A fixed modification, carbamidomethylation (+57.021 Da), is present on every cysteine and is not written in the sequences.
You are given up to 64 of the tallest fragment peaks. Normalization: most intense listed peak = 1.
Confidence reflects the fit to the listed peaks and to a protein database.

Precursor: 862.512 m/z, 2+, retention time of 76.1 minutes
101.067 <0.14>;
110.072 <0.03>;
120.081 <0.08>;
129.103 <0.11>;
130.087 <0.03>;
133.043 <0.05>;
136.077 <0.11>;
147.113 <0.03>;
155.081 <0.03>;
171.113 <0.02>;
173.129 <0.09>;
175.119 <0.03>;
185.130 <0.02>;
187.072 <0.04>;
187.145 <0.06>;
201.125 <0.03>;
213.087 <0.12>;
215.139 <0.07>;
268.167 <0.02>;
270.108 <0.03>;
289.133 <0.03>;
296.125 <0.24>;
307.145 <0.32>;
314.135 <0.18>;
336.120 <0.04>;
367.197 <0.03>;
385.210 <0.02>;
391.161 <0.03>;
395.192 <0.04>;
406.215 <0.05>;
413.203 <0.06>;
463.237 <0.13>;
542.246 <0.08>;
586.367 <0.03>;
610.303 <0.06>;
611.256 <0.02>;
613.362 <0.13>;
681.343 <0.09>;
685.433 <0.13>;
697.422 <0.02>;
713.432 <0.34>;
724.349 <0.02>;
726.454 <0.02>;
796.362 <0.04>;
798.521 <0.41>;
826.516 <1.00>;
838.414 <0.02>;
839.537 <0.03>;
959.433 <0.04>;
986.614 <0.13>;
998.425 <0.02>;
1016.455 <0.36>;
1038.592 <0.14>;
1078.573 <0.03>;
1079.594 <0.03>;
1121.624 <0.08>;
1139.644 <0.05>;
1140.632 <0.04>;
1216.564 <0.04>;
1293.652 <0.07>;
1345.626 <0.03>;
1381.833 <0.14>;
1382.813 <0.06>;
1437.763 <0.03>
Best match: TLQPGLQFIIPIVER (good)
Mods: none
Molecular formula: C81H134N20O21
Calculated mass: 1723.0032 Da
Share of listed intensity explained: 12%
Bond coverage: 7 of 14
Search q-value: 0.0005
From protein: Protein HflK (HMPREF9195_02293, A0AA87TE12)
Location: 46-60
Order not shown by the fragments: T1-L2, P4-Q7, P11-E14
Fragment assignments:
120.081,immonium F
175.119,y1
187.145,a2
215.139,b2
613.362,y5
726.454,y6
839.537,y7
986.614,y8
1381.833,y12
Looks chimeric with: RGLTSVVIPDTVESIGYDAFGVCK (3+), giving y1 147.113, y2 307.145, y3 406.215, y4 463.237, y5 610.303, y6 681.343, b7 713.432, y7 796.362, b8 826.516, y8 959.433, y9 1016.455, b10 1038.592, b11 1139.644, y11 1216.564

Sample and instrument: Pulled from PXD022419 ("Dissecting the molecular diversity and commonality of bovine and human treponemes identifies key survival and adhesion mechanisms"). Sample conditions: material: cell pellet. The digesting enzyme was trypsin. Mass spectrometer used: Q Exactive.